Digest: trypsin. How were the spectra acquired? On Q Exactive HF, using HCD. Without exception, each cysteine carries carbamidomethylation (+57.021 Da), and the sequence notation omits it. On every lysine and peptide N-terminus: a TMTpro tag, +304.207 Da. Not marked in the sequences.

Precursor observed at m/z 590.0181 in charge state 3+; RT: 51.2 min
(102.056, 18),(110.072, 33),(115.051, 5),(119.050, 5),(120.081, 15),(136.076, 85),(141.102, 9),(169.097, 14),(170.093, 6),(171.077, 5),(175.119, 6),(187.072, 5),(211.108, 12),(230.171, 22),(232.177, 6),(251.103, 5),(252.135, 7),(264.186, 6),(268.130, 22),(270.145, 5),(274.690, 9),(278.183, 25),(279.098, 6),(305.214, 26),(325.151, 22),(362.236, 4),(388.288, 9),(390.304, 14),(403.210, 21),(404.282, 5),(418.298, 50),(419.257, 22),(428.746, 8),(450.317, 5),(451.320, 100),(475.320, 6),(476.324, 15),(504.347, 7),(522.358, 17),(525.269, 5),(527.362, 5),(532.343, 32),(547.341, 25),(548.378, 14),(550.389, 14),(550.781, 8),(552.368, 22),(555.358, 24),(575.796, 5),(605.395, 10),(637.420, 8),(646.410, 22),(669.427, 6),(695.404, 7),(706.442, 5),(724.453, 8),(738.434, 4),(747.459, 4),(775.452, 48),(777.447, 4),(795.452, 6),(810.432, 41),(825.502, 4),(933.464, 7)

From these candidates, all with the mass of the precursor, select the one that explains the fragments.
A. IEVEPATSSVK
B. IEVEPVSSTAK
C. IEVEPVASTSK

(A)
b and y ions with a match: 9 for A, 6 for B and 5 for C.

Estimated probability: 99%
Ions assigned:
mz,ion
102.06,immonium E
252.14,internal PAT-18
270.15,internal PAT
305.21,cleaved tag
390.30,a1
418.30,b1
451.32,y1
547.34,b2
550.39,y2
637.42,y3
646.41,b3
706.44,y4-18
724.45,y4
747.46,a4
775.45,b4
825.50,y5
Probably co-isolated: NLYDYGGETK, 3+, precursor 589.99. Ions: b2 532.34, y2 552.37, b3 695.40, y4 738.43, y5 795.45, b4 810.43